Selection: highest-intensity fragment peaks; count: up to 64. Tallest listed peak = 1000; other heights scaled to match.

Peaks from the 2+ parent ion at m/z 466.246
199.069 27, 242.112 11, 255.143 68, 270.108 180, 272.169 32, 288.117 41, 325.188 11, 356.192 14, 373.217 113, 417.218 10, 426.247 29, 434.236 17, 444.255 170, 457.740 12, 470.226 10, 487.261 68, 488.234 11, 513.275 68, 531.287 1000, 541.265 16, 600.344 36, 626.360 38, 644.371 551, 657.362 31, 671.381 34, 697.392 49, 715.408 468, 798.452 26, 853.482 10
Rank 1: DTALSATPR (99%)
Mods: none
Calculated monoisotopic mass: 930.4771 Da
Cleavages seen: 6 of 8
Source protein: Myo-inositol catabolism protein IolE (iolE, A0A0H3C7Q5)
Organism: Caulobacter vibrioides
Observed mass: 930.477 Da
Order not shown by the fragments: D1-T2, P8-R9
Ions assigned:
199.069 27 b2-H2O, 242.112 11 ?, 255.143 68 y2-NH3, 270.108 180 b3-H2O, 272.169 32 y2, 288.117 41 b3, 325.188 11 ?, 356.192 14 y3-NH3, 373.217 113 y3, 417.218 10 ?, 426.247 29 y4-H2O, 434.236 17 ?, 444.255 170 y4, 457.740 12 ?, 470.226 10 b5-H2O, 487.261 68 ?, 488.234 11 b5, 513.275 68 y5-H2O, 531.287 1000 y5, 541.265 16 b6-H2O, 600.344 36 ?, 626.360 38 y6-H2O, 644.371 551 y6, 657.362 31 ?, 671.381 34 ?, 697.392 49 y7-H2O, 715.408 468 y7, 798.452 26 y8-H2O, 853.482 10 ?

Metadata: Taxon: Caulobacter vibrioides NA1000. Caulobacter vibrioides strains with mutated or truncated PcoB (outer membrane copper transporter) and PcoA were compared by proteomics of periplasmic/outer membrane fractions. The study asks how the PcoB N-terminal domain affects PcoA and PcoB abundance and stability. Protein cleavage by trypsin. Source instrument: timsTOF Pro.